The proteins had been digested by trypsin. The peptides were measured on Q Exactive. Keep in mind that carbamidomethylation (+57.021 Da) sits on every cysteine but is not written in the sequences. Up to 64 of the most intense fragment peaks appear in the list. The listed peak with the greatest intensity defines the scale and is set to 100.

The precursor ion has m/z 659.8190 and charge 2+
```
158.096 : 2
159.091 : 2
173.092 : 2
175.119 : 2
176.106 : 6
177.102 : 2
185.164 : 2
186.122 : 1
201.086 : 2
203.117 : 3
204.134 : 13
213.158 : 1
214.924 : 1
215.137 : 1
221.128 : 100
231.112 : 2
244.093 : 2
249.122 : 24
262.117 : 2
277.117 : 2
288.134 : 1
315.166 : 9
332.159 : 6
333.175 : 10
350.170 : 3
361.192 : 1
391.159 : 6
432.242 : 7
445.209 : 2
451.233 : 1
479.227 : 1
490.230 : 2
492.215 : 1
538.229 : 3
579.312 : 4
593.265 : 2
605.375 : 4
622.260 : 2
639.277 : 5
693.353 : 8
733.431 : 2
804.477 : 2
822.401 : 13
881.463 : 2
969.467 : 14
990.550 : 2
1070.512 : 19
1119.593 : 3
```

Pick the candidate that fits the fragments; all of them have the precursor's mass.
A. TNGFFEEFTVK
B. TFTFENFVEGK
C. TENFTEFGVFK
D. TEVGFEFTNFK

Choice B (TFTFENFVEGK). Matched b and y ions: 0 for A, 10 for B, 2 for C and 0 for D.

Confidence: 99%
Labelled peaks:
- 204.134: y2 +GK
- 333.175: y3 +E
- 432.242: y4 +V
- 579.312: y5 +F
- 693.353: y6 +N
- 822.401: y7 +E
- 969.467: y8 +F
- 1070.512: y9 +T
- 249.122: b2 +TF
- 350.170: b3 +T
- 186.122: y2-H2O
- 315.166: y3-H2O
- 231.112: b2-H2O
- 332.159: b3-H2O
- 479.227: b4-H2O
- 221.128: a2
- 244.093: internal EN
- 262.117: internal NF
- 277.117: internal FE
- 391.159: internal FEN
- 490.230: internal ENFV
- 538.229: internal FENF
Further peaks fit a co-eluting peptide: AEEWAQGFLLR (2+, m/z 660.34): y1 175.119, b2 201.086, y5 605.375, y6 733.431, y8 990.550, y9 1119.593